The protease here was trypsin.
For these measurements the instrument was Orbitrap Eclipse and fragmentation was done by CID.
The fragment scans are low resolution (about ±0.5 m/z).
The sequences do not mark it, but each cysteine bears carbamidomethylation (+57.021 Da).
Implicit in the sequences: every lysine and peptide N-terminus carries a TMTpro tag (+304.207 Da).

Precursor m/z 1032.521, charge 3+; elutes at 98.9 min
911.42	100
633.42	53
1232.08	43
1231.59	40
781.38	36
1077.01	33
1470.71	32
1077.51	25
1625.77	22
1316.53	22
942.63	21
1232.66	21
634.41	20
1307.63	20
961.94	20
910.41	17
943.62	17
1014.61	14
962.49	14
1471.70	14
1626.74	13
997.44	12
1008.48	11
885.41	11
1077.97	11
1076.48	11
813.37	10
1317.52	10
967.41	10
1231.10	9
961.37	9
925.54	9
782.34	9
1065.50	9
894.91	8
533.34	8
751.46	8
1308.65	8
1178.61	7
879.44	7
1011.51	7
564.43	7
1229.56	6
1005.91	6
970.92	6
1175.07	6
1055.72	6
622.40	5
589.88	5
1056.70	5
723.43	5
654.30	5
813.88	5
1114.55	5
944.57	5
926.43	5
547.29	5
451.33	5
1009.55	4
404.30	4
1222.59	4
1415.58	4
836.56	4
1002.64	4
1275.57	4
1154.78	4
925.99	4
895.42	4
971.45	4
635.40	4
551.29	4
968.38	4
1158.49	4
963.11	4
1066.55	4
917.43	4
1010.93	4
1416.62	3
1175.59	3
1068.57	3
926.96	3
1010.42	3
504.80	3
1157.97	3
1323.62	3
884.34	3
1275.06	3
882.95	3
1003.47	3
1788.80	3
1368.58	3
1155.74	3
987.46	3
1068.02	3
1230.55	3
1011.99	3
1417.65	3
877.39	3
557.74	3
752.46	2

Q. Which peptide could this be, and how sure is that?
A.
- VFAEQEGLEYPLVSDFWPHGEVSR [secure]

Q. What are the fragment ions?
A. 404.30 b1, 547.29 y5, 551.29 b2, 557.74 y9^2, 622.40 b3, 723.43 a4, 751.46 b4, 752.46 b4 13C, 781.38 y7, 782.34 y7 13C, 813.37 y14^2, 879.44 b5, 894.91 y15^2, 967.41 y8, 968.38 y8 13C, 1008.48 b6, 1009.55 b6 13C, 1065.50 b7, 1066.55 b7 13C, 1114.55 y9, 1178.61 b8, 1229.56 y10, 1230.55 y10 13C, 1275.06 b19^2, 1307.63 b9, 1308.65 b9 13C, 1316.53 y11, 1317.52 y11 13C, 1415.58 y12, 1416.62 y12 13C, 1470.71 b10, 1471.70 b10 13C, 1625.77 y14, 1626.74 y14 13C, 1788.80 y15

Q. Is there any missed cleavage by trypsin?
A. Count: 0.

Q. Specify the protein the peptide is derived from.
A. Alkyl hydroperoxide reductase E (KY5_2445c, A0A291Q7J0), residues 83 to 106.

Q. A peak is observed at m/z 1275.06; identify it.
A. The ion observed at m/z 1275.06 is b19^2. It represents the first 19 residues (VFAEQEGLEYPLVSDFWPH), charge 2+.